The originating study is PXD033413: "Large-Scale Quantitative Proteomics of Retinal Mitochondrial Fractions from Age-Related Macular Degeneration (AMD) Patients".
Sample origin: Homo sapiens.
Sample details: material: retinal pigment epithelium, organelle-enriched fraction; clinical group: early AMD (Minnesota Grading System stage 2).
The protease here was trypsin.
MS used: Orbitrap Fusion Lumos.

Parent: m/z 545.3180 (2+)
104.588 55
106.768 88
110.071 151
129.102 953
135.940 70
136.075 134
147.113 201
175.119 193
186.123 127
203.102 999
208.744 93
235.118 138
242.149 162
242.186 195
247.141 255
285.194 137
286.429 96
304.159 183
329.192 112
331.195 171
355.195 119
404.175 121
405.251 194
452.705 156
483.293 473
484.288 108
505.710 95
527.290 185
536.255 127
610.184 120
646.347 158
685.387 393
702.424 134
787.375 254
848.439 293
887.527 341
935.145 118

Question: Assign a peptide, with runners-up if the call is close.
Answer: KLYPTVGKPS
How sure: 99%

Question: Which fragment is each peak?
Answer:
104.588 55 ?
106.768 88 ?
110.071 151 ?
129.102 953 ?
135.940 70 ?
136.075 134 Y immonium
147.113 201 ?
175.119 193 ?
186.123 127 ?
203.102 999 y2
208.744 93 ?
235.118 138 ?
242.149 162 ?
242.186 195 b2
247.141 255 ?
285.194 137 int VGK
286.429 96 ?
304.159 183 ?
329.192 112 ?
331.195 171 y3
355.195 119 int PTVG
404.175 121 ?
405.251 194 b3
452.705 156 ?
483.293 473 int PTVGK
484.288 108 b4-18
505.710 95 ?
527.290 185 ?
536.255 127 ?
610.184 120 ?
646.347 158 ?
685.387 393 y7
702.424 134 b6
787.375 254 ?
848.439 293 y8
887.527 341 b8
935.145 118 ?

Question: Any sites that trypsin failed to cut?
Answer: 1 (after K1).